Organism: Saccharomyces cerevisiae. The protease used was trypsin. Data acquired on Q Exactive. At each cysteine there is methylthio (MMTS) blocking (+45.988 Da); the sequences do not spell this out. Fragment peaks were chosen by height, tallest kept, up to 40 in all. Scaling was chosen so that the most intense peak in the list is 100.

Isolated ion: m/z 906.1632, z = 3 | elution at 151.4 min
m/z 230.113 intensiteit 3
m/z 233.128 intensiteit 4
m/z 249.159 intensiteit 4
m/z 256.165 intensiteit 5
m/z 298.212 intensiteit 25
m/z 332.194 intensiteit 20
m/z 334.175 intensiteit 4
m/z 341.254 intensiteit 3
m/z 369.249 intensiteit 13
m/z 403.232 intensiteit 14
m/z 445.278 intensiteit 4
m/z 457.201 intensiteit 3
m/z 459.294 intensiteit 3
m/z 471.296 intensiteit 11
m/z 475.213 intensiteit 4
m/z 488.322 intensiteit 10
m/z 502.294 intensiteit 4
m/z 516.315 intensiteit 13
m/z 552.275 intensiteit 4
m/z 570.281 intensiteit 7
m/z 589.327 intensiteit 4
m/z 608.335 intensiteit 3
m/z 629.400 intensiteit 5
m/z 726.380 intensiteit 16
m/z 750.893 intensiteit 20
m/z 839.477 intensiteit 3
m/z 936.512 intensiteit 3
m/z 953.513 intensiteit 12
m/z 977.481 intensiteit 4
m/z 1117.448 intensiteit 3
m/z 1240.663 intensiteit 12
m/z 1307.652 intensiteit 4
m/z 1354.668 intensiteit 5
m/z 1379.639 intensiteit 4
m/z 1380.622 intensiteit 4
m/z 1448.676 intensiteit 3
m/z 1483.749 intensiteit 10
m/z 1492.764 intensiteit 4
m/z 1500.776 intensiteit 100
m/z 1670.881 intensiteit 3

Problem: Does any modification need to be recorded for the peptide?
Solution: No, none.

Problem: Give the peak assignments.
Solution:
y4 445.278
y5 +G 502.294
y6 +S 589.327
y7 +H 726.380
y8 +L 839.477
y9 +N 953.513
y12 +SSI 1240.663
y14 +PY 1500.776
y14²⁺ 750.893
y16 +GI 1670.881
b3 +LAL 298.212
b4 +A 369.249
b5 +F 516.315
b6 +L 629.400
y14-NH3 1483.749
a4 341.254
a5 488.322
int TQ 230.113
int ALA 256.165
int LAF 332.194
int ALAF 403.232

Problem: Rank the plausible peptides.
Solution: LALAFLSTQTGIPYSSINLHSGQAVK [confident]